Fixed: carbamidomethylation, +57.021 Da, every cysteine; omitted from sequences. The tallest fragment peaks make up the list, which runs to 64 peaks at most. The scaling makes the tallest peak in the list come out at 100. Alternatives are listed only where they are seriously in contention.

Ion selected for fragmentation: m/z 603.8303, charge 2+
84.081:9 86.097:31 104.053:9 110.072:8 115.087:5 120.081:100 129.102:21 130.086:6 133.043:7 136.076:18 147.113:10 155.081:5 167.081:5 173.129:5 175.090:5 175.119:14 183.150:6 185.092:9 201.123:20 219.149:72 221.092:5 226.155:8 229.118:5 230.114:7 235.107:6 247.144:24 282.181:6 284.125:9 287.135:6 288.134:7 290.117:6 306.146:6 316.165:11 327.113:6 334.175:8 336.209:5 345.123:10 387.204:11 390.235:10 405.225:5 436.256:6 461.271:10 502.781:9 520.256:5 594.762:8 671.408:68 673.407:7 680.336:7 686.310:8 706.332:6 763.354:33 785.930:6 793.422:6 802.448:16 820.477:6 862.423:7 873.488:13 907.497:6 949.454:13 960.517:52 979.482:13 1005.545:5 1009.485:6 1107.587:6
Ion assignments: 147.113 = y(1)+ +K; 390.235 = y(4)+ +TAA; 461.271 = y(5)+ +A; 671.408 = y(7)+ +PI; 336.209 = y(7)++; 802.448 = y(8)+ +M; 873.488 = y(9)+ +A; 960.517 = y(10)+ +S; 1107.587 = y(11)+ +F; 247.144 = b(2)+ +VF; 334.175 = b(3)+ +S; 129.102 = y(1)-H2O+; 130.086 = y(1)-NH3+; 201.123 = y(2)-NH3+; 316.165 = b(3)-H2O+; 387.204 = b(4)-H2O+; 219.149 = a(2)+; 235.107 = int FS; 282.181 = int PIA; 288.134 = int FSA-H2O; 290.117 = int SAM; 306.146 = int FSA; 84.081 = Imm-K-NH3; 86.097 = Imm-L/I; 104.053 = Imm-M; 120.081 = Imm-F
Proposed sequence: VFSAMPIATAAK, 99%
Elemental formula: C55H91N13O15S; Monoisotopic mass: 1205.6478 Da; Explained intensity: 64%; Cleavages seen: 8 of 11; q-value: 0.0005; Residues the ladder does not order: P6-I7, T9-A11

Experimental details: Biological source: Methylocystis hydrogenophila. Recorded for this sample: strain: SC2; material: cells. Proteolytic enzyme: trypsin. Measured on Q Exactive.